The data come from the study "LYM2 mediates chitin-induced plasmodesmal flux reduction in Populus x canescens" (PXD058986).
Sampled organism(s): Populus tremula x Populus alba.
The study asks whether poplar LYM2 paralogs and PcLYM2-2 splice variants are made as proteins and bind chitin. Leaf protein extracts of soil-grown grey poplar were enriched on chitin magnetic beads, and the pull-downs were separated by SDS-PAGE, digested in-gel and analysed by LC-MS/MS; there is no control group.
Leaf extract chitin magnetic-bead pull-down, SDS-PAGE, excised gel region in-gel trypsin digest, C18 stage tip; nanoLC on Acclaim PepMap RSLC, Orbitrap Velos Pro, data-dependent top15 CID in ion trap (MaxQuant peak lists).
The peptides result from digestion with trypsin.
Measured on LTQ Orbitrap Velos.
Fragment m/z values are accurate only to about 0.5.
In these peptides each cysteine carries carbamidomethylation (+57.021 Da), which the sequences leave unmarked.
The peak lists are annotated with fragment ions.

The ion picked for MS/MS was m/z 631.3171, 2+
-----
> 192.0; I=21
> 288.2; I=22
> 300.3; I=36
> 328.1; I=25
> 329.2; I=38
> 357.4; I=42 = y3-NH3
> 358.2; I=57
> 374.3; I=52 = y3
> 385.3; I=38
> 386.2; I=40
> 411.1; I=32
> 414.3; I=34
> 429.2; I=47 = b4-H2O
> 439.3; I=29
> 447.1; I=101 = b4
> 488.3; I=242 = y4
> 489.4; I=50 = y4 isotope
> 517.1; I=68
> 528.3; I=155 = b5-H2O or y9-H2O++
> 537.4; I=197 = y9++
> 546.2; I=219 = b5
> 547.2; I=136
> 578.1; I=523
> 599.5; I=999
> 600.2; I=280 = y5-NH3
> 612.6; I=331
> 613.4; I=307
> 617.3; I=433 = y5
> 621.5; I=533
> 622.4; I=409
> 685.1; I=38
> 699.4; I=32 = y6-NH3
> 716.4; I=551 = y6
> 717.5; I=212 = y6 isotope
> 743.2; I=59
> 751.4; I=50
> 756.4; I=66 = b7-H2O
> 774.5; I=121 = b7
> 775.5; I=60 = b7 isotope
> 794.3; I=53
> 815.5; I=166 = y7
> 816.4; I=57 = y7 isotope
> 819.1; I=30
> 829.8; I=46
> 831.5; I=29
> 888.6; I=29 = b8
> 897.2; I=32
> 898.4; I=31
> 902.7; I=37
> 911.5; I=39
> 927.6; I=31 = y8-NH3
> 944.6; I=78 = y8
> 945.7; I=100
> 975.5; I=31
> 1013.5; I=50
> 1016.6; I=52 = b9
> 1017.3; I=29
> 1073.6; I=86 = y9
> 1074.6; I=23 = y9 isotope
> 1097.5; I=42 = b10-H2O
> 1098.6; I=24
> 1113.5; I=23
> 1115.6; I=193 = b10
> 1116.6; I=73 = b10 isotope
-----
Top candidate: TSEEVVENQVK
Conf.: near certain
Not ruled out: nothing close
Mods: none; Precursor error: -0.1 ppm; Explained intensity: 46%; Bonds covered: 9 of 10; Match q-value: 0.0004; Protein match: Elongation factor Ts, mitochondrial (EFTS, A0A4U5QKI1); Position in protein: 579-589; Neutral mass: 1260.620 Da; Order not shown by the fragments: T1-S2